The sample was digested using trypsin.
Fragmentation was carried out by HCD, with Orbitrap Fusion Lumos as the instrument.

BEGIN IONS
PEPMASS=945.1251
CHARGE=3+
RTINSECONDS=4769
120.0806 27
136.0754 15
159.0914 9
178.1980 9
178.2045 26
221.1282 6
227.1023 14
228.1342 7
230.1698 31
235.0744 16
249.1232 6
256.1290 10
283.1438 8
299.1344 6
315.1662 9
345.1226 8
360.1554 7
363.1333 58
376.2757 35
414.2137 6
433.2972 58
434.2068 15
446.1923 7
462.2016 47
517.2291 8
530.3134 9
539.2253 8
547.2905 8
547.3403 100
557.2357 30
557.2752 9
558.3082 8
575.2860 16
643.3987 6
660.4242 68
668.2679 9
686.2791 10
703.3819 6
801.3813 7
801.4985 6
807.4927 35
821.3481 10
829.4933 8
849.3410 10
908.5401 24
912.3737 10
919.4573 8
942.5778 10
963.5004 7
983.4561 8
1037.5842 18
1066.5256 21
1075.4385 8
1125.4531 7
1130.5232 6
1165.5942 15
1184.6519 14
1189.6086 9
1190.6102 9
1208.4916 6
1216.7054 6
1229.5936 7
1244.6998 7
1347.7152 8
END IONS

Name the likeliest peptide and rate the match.
M(ox)SQVLPEPGTWDEYFETFINGK(tmt)
Estimated probability: 99%

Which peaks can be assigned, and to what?
mz,ion
376.2757,y1+
433.2972,y2+
547.3403,y3+
660.4242,y4+
807.4927,y5+
908.5401,y6+
1037.5842,y7+
1184.6519,y8+
1347.7152,y9+
235.0744,b2+
363.1333,b3+
462.2016,b4+
575.2860,b5+
801.3813,b7+
530.3134,y3-NH3+
643.3987,y4-NH3+
299.1344,b3-CH4SO+
345.1226,b3-H2O+
557.2752,b5-H2O+
434.2068,a4+
547.2905,a5+
221.1282,int. TF-CO
227.1023,int. PE
228.1342,int. QV
249.1232,int. TF
256.1290,int. PGT
315.1662,int. SQV
557.2357,int. PGTWD
686.2791,int. PGTWDE
120.0806,F immonium
136.0754,Y immonium
159.0914,W immonium
230.1698,whole tag

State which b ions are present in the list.
b2, b3, b4, b5 and b7.